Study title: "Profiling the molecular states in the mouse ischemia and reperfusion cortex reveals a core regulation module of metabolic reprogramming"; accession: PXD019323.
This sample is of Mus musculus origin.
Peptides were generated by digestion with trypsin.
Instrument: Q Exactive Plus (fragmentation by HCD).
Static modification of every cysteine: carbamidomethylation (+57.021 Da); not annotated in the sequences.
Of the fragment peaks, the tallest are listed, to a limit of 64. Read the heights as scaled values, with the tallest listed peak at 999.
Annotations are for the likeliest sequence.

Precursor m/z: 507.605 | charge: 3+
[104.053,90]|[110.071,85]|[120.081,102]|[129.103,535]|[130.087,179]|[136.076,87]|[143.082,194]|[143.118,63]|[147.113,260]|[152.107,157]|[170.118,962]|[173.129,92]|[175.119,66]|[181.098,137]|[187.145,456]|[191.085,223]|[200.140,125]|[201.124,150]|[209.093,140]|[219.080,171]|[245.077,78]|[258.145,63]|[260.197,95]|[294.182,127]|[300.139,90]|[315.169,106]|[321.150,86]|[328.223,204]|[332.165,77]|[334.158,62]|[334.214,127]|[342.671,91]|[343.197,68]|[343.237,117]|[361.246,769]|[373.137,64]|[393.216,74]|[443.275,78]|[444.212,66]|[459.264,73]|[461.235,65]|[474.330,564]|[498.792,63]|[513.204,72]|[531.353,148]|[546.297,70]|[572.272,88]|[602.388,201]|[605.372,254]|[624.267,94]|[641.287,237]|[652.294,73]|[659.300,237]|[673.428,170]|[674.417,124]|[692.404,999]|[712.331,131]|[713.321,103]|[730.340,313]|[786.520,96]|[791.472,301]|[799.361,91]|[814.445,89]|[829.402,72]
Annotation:
147.113 y1
361.246 y2
474.330 y3
605.372 y4
692.404 y5
791.472 y6
200.140 b2
315.169 b3
444.212 b4
572.272 b5
659.300 b6
730.340 b7
829.402 b8
129.103 y1-H2O
130.087 y1-NH3
343.237 y2-H2O
641.287 b6-H2O
321.150 b6-H2O++
712.331 b7-H2O
713.321 b7-NH3
191.085 internal SM-CO
219.080 internal SM
245.077 internal DE
258.145 internal SAV
328.223 internal LK(hib)
332.165 internal SML
373.137 internal DEQ
459.264 internal MLK(hib)
546.297 internal SMLK(hib)
104.053 imm(M)
Putative peptide: AKDEQSAVSMLK(hib)K [90%]
Modified residues: hydroxyisobutyrylation on K12
Calculated mass: 1519.7916 Da
Explained intensity: 58%
Cleavages seen: 11 of 12
Protein: Spectrin beta chain, non-erythrocytic 1 (Sptbn1, Q62261)
Residues: 1621-1633
Taxon: Mus musculus
Precursor neutral mass: 1519.793 Da
Order not shown by the fragments: A1-K2